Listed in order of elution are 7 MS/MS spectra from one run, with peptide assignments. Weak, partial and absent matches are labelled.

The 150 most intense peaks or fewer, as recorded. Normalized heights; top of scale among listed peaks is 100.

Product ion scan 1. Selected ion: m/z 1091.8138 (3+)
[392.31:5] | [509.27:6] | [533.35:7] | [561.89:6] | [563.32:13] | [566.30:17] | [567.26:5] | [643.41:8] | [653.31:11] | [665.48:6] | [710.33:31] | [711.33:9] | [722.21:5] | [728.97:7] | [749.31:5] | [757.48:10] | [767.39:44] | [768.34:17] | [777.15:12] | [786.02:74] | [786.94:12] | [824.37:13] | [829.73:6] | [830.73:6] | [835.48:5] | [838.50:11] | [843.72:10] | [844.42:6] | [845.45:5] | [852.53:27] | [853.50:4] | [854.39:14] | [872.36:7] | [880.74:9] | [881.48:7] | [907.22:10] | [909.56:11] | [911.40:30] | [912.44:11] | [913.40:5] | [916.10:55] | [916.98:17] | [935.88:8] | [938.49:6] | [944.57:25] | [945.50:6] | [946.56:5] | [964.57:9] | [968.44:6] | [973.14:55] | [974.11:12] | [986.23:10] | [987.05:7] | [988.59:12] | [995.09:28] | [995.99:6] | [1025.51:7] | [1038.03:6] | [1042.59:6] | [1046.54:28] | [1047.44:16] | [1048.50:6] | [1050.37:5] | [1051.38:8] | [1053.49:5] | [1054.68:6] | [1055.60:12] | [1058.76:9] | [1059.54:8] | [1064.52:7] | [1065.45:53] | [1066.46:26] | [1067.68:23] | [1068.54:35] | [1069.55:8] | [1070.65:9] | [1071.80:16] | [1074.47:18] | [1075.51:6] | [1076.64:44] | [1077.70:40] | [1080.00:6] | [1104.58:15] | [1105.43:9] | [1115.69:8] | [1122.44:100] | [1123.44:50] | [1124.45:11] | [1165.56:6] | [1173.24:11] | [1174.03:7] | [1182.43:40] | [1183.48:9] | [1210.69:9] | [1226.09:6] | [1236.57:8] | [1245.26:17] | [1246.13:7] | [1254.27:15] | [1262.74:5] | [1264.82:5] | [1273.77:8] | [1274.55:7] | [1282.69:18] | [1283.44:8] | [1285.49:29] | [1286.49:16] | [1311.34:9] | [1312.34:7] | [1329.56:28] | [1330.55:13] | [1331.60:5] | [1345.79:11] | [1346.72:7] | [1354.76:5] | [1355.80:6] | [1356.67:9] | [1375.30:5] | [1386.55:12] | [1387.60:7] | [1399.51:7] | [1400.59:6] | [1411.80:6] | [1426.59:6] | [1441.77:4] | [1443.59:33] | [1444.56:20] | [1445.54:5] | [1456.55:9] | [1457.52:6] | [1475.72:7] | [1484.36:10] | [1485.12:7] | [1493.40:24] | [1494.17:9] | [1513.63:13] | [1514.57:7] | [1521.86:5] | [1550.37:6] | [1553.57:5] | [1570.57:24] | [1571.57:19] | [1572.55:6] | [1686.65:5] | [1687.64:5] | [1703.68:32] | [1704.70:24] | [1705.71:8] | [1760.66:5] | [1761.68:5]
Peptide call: [+304.2071]-SGNFGGSR[+0.9840]NM[+15.9949]GGPYGGGNYGPGGSGGSGGYGGR
Chance of being right: 0.80
Alternative assignments: [+304.2071]-SGN[+0.9840]FGGSRNM[+15.9949]GGPYGGGNYGPGGSGGSGGYGGR - 0.05; [+304.2071]-SGNFGGSRN[+0.9840]M[+15.9949]GGPYGGGNYGPGGSGGSGGYGGR - 0.05
Neutral mass: 3272.420 Da
Fragment assignments (first sequence): [(509.27, "y5+"), (566.30, "y6+"), (653.31, "y7+"), (854.39, "y10+"), (968.44, "y12+"), (1065.45, "y13+"), (1122.44, "y14+"), (1285.49, "y15+"), (643.41, "y15++"), (1399.51, "y16+"), (1456.55, "y17+"), (728.97, "y17++"), (1513.63, "y18+"), (757.48, "y18++"), (1570.57, "y19+"), (786.02, "y19++"), (916.10, "y21++"), (944.57, "y22++"), (973.14, "y23++"), (1046.54, "y24++"), (1441.77, "y32++"), (392.31, "b1+"), (563.32, "b3+"), (824.37, "b6+"), (1068.54, "b8+"), (1329.56, "b10+"), (1386.55, "b11+"), (1443.59, "b12+"), (1703.68, "b14+"), (852.53, "b14++"), (1760.66, "b15+"), (909.56, "b16++"), (995.09, "b18++"), (1076.64, "b19++"), (1210.69, "b23++"), (1311.34, "b26++"), (1493.40, "b30++"), (1553.57, "y19-NH3+"), (1165.56, "b9-NH3+"), (1426.59, "b12-NH3+"), (710.33, "b4+ or y8+"), (767.39, "b5+ or y9+"), (911.40, "b7+ or y11+"), (1254.27, "y28++ or b24++"), (1282.69, "b25++ or y29++"), (567.26, "y6+ iso1"), (1066.46, "y13+ iso1"), (1069.55, "b8+ iso1"), (1123.44, "y14+ iso1"), (1286.49, "y15+ iso1"), (1330.55, "b10+ iso1"), (1387.60, "b11+ iso1"), (1400.59, "y16+ iso1"), (1444.56, "b12+ iso1"), (1457.52, "y17+ iso1"), (1514.57, "y18+ iso1"), (1571.57, "y19+ iso1"), (1704.70, "b14+ iso1"), (1761.68, "b15+ iso1")]

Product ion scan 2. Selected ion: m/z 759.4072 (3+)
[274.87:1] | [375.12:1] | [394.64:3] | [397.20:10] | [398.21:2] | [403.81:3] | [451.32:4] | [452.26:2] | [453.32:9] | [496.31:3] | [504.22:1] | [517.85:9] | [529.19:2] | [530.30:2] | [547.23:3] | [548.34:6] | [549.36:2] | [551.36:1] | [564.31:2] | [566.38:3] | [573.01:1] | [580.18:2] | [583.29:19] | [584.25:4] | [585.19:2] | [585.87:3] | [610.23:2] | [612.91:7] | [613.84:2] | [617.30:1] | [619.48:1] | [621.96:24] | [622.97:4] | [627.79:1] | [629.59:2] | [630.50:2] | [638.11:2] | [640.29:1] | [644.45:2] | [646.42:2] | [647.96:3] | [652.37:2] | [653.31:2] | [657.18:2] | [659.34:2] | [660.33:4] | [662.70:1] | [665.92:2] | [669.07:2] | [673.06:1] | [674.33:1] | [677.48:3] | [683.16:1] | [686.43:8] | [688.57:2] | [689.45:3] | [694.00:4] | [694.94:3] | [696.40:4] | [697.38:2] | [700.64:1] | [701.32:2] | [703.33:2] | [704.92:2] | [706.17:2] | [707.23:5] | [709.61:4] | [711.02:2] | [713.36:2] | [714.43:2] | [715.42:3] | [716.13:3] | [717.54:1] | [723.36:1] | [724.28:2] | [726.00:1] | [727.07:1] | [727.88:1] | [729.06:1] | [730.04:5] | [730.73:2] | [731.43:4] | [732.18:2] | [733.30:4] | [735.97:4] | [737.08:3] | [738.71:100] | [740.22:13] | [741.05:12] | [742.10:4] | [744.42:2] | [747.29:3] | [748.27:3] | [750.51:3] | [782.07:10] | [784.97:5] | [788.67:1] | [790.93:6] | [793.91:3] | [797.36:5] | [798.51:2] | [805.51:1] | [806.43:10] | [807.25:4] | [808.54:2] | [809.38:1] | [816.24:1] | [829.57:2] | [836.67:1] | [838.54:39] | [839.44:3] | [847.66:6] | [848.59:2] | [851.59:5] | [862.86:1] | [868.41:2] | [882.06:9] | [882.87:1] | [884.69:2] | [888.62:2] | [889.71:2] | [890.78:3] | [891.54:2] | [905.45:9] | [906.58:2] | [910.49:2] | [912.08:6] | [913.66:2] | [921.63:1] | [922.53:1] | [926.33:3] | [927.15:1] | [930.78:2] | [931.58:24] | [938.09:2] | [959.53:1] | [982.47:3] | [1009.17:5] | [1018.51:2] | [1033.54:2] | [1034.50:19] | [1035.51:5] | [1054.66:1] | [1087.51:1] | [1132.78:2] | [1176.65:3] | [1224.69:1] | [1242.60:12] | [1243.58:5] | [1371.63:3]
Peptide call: [+304.2071]-VSDTVVEPYNATLSVHQL
Chance of being right: 0.99
Alternative assignments: none found
Modified residues: a TMTpro tag on the N-terminus
Mass error: -1.0 ppm
Backbone bonds with an ion: 11 of 17
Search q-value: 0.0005
Neutral mass: 2275.200 Da
Specificity: one end was not made by the enzyme
Order taken from the database: V1-V5, P8-Y9, Q17-L18
Fragment assignments: [(397.20, "y3+"), (496.31, "y4+"), (583.29, "y5+"), (696.40, "y6+"), (797.36, "y7+"), (868.41, "y8+"), (982.47, "y9+"), (1242.60, "y11+"), (621.96, "y11++"), (1371.63, "y12+"), (686.43, "y12++"), (735.97, "y13++"), (806.43, "b5+"), (905.45, "b6+"), (453.32, "b6++"), (1034.50, "b7+"), (517.85, "b7++"), (647.96, "b9++"), (704.92, "b10++"), (740.22, "b11++"), (790.93, "b12++"), (1009.17, "b16++"), (782.07, "b12-H2O++"), (838.54, "b13-H2O++"), (882.06, "b14-H2O++"), (931.58, "b15-H2O++"), (398.21, "y3+ iso1"), (584.25, "y5+ iso1"), (798.51, "y7+ iso1"), (807.25, "b5+ iso1"), (906.58, "b6+ iso1"), (1035.51, "b7+ iso1"), (1243.58, "y11+ iso1")]

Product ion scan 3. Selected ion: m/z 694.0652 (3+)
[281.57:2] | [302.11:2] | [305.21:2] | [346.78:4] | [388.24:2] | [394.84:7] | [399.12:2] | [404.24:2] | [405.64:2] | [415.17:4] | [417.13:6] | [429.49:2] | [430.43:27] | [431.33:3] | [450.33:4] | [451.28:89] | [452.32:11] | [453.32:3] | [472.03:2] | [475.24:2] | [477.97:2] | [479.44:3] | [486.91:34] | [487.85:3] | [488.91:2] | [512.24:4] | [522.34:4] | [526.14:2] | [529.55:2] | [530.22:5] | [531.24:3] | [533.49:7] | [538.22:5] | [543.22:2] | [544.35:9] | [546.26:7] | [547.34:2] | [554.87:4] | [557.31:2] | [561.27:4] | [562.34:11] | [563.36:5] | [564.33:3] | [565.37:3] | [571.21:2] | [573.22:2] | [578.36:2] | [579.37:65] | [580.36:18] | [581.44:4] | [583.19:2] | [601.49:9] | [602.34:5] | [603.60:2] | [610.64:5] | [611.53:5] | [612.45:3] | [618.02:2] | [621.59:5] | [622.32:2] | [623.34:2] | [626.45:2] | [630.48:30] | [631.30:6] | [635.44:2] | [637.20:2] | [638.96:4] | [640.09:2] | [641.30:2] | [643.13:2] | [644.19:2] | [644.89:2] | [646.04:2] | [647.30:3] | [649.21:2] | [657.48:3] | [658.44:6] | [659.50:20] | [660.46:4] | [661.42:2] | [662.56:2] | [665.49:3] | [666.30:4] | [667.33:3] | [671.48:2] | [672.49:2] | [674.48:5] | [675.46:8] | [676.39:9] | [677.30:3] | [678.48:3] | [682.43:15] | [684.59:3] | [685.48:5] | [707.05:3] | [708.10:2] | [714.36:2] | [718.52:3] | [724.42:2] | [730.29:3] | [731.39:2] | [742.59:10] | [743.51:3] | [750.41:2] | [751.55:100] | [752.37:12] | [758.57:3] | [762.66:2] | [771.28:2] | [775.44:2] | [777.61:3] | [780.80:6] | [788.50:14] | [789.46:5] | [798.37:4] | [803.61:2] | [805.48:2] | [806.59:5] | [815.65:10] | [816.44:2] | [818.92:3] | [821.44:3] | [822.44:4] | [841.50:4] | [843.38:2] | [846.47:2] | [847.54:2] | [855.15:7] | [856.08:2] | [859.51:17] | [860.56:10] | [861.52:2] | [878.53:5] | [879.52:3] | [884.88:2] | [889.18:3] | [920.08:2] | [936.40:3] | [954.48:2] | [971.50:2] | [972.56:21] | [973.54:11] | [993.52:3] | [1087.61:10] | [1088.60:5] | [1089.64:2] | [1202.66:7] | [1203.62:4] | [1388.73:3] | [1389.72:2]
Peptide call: [+304.2071]-VAAIEALN[+0.9840]DGELQK[+304.2071]
Chance of being right: 0.98
Alternative assignments: none found
Modified residues: a TMTpro tag on the N-terminus, deamidation on N8 and a TMTpro tag on K14
Mass error: +1.4 ppm
Backbone bonds with an ion: 11 of 13
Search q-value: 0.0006
Neutral mass: 2079.174 Da
Order taken from the database: A2-I4
Fragment assignments: [(451.28, "y1+"), (579.37, "y2+"), (821.44, "y4+"), (878.53, "y5+"), (993.52, "y6+"), (404.24, "b1+"), (659.50, "b4+"), (788.50, "b5+"), (859.51, "b6+"), (430.43, "b6++"), (972.56, "b7+"), (486.91, "b7++"), (1087.61, "b8+"), (544.35, "b8++"), (1202.66, "b9+"), (630.48, "b10++"), (1388.73, "b11+"), (751.55, "b12++"), (815.65, "b13++"), (562.34, "y2-NH3+"), (674.48, "y3-H2O+"), (841.50, "b6-H2O+"), (742.59, "b12-H2O++"), (452.32, "y1+ iso1"), (563.36, "y2-NH3+ iso1"), (580.36, "y2+ iso1"), (660.46, "b4+ iso1"), (789.46, "b5+ iso1"), (860.56, "b6+ iso1"), (879.52, "y5+ iso1"), (973.54, "b7+ iso1"), (1088.60, "b8+ iso1"), (1389.72, "b11+ iso1")]

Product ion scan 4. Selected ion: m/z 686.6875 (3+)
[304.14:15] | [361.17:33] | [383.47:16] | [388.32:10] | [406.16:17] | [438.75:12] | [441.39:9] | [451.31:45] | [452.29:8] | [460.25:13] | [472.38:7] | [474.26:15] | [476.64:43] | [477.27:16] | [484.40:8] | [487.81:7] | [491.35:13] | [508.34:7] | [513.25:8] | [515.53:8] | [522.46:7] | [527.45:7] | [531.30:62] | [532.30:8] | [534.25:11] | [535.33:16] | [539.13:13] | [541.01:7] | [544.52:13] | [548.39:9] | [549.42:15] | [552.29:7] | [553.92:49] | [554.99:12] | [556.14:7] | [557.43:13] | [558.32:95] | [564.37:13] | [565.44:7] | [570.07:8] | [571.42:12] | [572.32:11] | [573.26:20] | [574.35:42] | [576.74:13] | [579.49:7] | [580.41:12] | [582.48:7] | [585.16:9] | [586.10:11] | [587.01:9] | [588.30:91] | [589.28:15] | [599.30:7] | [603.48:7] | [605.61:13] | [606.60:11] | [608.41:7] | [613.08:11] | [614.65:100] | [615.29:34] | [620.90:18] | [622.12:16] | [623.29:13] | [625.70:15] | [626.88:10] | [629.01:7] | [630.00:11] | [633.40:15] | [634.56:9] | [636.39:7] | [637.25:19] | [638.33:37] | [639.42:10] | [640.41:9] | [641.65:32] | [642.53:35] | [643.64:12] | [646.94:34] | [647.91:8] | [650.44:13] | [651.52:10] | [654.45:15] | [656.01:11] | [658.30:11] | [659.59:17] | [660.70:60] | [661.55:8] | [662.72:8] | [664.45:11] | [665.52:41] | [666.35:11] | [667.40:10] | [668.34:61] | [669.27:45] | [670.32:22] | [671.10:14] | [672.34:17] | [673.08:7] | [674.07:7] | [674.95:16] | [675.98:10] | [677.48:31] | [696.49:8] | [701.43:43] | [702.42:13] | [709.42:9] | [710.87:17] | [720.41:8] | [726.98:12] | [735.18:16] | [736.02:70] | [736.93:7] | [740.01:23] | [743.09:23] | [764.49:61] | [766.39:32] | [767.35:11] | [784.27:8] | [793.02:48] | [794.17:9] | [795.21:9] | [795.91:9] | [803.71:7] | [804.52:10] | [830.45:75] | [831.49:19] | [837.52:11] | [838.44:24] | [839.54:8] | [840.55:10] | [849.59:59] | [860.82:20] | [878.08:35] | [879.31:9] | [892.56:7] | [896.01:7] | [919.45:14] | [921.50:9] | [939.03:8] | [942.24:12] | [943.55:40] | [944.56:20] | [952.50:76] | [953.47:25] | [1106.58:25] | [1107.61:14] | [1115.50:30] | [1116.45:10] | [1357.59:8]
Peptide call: [+304.2071]-DAFQN[+0.9840]AYLELGGLGER
Chance of being right: 0.95
Alternative assignments: none found
Modified residues: a TMTpro tag on the N-terminus and deamidation on N5
Mass error: +0.8 ppm
Backbone bonds with an ion: 12 of 15
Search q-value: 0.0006
Neutral mass: 2057.041 Da
Order taken from the database: D1-A2, N5-A6, E15-R16
Fragment assignments: [(304.14, "y2+"), (361.17, "y3+"), (474.26, "y4+"), (531.30, "y5+"), (588.30, "y6+"), (701.43, "y7+"), (830.45, "y8+"), (943.55, "y9+"), (472.38, "y9++"), (1106.58, "y10+"), (553.92, "y10++"), (646.94, "y12++"), (710.87, "y13++"), (491.35, "b2+"), (638.33, "b3+"), (766.39, "b4+"), (952.50, "b6+"), (1115.50, "b7+"), (614.65, "b8++"), (1357.59, "b9+"), (736.02, "b10++"), (764.49, "b11++"), (793.02, "b12++"), (849.59, "b13++"), (878.08, "b14++"), (513.25, "y5-H2O+"), (532.30, "y5+ iso1"), (639.42, "b3+ iso1"), (702.42, "y7+ iso1"), (767.35, "b4+ iso1"), (831.49, "y8+ iso1"), (944.56, "y9+ iso1"), (953.47, "b6+ iso1"), (1107.61, "y10+ iso1"), (1116.45, "b7+ iso1")]

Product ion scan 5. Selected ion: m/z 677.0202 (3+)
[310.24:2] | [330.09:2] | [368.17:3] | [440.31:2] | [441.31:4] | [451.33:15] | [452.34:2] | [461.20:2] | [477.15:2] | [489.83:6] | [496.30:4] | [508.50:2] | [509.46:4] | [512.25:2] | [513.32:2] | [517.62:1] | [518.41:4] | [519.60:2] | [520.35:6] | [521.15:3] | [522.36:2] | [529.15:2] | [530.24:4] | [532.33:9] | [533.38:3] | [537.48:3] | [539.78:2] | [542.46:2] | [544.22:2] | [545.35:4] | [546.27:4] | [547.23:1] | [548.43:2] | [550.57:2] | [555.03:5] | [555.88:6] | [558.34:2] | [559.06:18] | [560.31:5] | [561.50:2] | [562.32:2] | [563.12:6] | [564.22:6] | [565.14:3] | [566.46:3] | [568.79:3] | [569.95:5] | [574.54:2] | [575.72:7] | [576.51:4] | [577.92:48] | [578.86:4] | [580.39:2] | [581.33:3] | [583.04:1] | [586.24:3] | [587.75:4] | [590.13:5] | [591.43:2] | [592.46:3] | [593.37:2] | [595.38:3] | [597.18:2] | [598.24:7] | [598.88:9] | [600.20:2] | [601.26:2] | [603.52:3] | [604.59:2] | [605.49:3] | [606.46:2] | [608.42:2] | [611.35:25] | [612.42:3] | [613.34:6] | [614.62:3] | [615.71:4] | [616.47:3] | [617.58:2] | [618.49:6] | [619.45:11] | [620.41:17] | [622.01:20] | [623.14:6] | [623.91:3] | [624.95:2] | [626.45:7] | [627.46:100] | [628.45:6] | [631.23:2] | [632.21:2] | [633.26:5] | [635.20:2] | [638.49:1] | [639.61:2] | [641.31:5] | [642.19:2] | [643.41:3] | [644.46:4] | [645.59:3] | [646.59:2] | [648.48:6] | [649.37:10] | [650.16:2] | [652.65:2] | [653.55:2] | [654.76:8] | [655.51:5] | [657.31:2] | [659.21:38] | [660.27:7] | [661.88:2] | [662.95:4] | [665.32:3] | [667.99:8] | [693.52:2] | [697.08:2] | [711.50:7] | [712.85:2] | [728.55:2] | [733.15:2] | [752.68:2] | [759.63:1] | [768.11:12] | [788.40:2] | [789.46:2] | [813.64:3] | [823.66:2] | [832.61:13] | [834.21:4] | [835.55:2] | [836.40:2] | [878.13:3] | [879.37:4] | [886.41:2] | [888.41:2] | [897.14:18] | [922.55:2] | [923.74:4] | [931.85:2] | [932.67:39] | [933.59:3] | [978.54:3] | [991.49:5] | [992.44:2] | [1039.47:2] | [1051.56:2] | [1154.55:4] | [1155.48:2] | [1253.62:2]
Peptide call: [+304.2071]-NLSPYVSNELLEEAF
Chance of being right: 0.90
Alternative assignments: none found
Modified residues: a TMTpro tag on the N-terminus
Mass error: +0.6 ppm
Backbone bonds with an ion: 8 of 14
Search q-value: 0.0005
Neutral mass: 2028.039 Da
Specificity: one end was not made by the enzyme
Order taken from the database: N1-L2, P4-V6, S7-L10
Fragment assignments: [(608.42, "y5+"), (532.33, "b2+"), (619.45, "b3+"), (978.54, "b6+"), (768.11, "b11++"), (832.61, "b12++"), (897.14, "b13++"), (932.67, "b14++")]

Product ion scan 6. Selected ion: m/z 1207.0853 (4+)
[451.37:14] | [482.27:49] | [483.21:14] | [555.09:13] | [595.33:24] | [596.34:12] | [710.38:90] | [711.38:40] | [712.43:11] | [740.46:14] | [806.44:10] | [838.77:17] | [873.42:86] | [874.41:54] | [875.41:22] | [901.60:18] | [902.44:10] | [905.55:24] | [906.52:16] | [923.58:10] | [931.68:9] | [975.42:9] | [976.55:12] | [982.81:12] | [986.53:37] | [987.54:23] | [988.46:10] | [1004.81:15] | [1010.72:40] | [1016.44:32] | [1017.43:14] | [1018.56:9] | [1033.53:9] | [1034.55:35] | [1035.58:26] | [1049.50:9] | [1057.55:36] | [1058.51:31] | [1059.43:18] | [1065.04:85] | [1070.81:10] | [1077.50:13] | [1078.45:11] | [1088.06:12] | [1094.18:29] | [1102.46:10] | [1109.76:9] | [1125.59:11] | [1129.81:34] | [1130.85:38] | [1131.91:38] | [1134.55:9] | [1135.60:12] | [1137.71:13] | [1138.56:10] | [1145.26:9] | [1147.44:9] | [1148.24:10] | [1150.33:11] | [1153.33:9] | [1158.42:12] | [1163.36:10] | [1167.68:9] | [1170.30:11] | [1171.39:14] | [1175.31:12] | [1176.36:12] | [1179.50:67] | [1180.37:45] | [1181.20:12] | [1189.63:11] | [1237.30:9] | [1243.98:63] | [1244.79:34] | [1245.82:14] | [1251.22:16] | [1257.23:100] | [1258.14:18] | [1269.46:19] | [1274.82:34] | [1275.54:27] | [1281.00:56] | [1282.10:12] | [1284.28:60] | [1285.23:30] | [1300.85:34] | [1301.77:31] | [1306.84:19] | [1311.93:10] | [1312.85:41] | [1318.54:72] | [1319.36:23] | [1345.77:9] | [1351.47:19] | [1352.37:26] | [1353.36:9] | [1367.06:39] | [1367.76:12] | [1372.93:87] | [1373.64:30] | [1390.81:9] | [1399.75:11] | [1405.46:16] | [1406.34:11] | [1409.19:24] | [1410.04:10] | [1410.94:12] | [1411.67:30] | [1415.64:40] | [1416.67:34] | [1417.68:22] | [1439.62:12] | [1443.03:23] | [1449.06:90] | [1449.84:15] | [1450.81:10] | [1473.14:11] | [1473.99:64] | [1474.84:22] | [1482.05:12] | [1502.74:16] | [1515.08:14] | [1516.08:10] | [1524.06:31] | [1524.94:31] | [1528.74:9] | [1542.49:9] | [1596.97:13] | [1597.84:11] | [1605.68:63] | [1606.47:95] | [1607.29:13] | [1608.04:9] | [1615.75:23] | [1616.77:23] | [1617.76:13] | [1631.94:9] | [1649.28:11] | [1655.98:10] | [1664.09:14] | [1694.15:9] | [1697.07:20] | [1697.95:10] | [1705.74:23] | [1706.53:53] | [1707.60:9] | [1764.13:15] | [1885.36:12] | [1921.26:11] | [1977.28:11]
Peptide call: [+304.2071]-VSDTVVEPYNATLSVHQLVENTDETYSIDNEALYDIC[+57.0215]FR selected as M+1
Chance of being right: 0.70
Alternative assignments: [+304.2071]-VSDTVVEPYN[+0.9840]ATLSVHQLVENTDETYSIDNEALYDIC[+57.0215]FR - 0.15; anything else - 0.15
Neutral mass: 4824.312 Da (M+1 peak)
Fragment assignments (first sequence): [(482.27, "y3+"), (595.33, "y4+"), (710.38, "y5+"), (873.42, "y6+"), (986.53, "y7+"), (1057.55, "y8+"), (1415.64, "y11+"), (1528.74, "y12+"), (1615.75, "y13+"), (1284.28, "y21++"), (1373.64, "y35+++"), (806.44, "b5+"), (905.55, "b6+"), (1034.55, "b7+"), (1129.81, "b18++"), (1179.50, "b19++"), (1243.98, "b20++"), (1300.85, "b21++"), (1351.47, "b22++"), (1524.06, "b25++"), (1605.68, "b26++"), (1390.81, "b10-H2O+"), (1170.30, "y19++ or b19-H2O++"), (1473.14, "y24++ or b24++"), (483.21, "y3+ iso1"), (596.34, "y4+ iso1"), (711.38, "y5+ iso1"), (874.41, "y6+ iso1"), (906.52, "b6+ iso1"), (987.54, "y7+ iso1"), (1035.58, "b7+ iso1"), (1416.67, "y11+ iso1"), (1616.77, "y13+ iso1")]

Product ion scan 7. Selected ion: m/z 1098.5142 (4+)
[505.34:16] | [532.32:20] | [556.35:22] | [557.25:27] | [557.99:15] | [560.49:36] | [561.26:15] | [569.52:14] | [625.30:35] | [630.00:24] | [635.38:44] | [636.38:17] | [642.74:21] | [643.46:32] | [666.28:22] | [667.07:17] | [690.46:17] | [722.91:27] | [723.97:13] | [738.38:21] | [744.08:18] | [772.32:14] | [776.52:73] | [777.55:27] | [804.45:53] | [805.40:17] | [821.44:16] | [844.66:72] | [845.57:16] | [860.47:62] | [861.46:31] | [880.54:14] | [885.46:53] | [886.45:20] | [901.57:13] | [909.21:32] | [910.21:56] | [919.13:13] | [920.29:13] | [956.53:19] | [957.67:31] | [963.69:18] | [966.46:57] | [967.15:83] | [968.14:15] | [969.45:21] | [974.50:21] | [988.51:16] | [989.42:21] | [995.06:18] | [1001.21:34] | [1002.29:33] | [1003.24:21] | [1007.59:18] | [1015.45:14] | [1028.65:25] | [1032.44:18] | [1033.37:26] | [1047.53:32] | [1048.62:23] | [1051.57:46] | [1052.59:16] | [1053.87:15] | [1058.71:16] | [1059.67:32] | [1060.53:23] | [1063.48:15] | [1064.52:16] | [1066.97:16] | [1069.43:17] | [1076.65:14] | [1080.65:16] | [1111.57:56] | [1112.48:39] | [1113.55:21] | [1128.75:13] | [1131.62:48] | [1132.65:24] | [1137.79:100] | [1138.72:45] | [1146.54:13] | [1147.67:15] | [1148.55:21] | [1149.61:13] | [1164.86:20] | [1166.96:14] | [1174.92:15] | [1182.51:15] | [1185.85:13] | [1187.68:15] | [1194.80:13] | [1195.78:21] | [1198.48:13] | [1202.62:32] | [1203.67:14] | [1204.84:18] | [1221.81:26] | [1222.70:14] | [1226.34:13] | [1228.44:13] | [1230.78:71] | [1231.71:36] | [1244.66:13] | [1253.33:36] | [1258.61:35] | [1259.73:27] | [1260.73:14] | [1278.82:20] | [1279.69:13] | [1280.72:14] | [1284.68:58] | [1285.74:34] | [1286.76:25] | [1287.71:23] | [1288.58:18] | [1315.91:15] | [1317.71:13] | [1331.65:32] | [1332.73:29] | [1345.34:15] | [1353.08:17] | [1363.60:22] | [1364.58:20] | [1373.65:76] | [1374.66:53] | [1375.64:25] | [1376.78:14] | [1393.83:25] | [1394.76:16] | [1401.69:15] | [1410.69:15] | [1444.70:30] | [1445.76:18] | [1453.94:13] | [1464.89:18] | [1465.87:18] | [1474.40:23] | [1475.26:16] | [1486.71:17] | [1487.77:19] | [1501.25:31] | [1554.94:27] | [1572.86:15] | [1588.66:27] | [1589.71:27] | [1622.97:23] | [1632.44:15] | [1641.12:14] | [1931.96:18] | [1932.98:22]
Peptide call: [+304.2071]-SLGQNPTEAELQDMINEVDADGN[+0.9840]GTIDFPEFLTMM[+15.9949]AR
Chance of being right: 0.30
Alternative assignments: [+304.2071]-SLGQNPTEAELQDMINEVDADGN[+0.9840]GTIDFPEFLTM[+15.9949]MAR - 0.30; [+304.2071]-SLGQNPTEAELQDMIN[+0.9840]EVDADGNGTIDFPEFLTMM[+15.9949]AR - 0.15; anything else - 0.25
Neutral mass: 4390.028 Da
Fragment assignments (first sequence): [(625.30, "y5+"), (738.38, "y6+"), (885.46, "y7+"), (1111.57, "y9+"), (1258.61, "y10+"), (630.00, "y10++"), (1373.65, "y11+"), (1486.71, "y12+"), (744.08, "y12++"), (880.54, "y15++"), (1059.67, "y19++"), (1353.08, "y24++"), (1474.40, "y26++"), (505.34, "b2+"), (690.46, "b4+"), (804.45, "b5+"), (901.57, "b6+"), (1131.62, "b8+"), (1202.62, "b9+"), (1331.65, "b10+"), (1444.70, "b11+"), (1572.86, "b12+"), (1137.79, "b18++"), (966.46, "y17++ or b15++"), (1230.78, "b20++ or y22++"), (1931.96, "b15+ or y17+"), (805.40, "b5+ iso1"), (886.45, "y7+ iso1"), (1112.48, "y9+ iso1"), (1132.65, "b8+ iso1"), (1203.67, "b9+ iso1"), (1259.73, "y10+ iso1"), (1332.73, "b10+ iso1"), (1374.66, "y11+ iso1"), (1445.76, "b11+ iso1"), (1487.77, "y12+ iso1")]

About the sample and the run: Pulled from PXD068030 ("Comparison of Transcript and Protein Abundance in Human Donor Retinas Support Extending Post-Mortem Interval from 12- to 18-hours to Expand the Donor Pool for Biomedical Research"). The biological source of the sample is Homo sapiens. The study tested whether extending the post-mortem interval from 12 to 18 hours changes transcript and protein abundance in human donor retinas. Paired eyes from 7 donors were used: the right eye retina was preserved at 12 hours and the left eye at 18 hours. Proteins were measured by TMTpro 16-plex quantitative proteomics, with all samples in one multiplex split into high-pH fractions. Cleavage enzyme: trypsin. Recorded with CID fragmentation (instrument: Orbitrap Eclipse). Fragment m/z values are accurate only to about 0.5.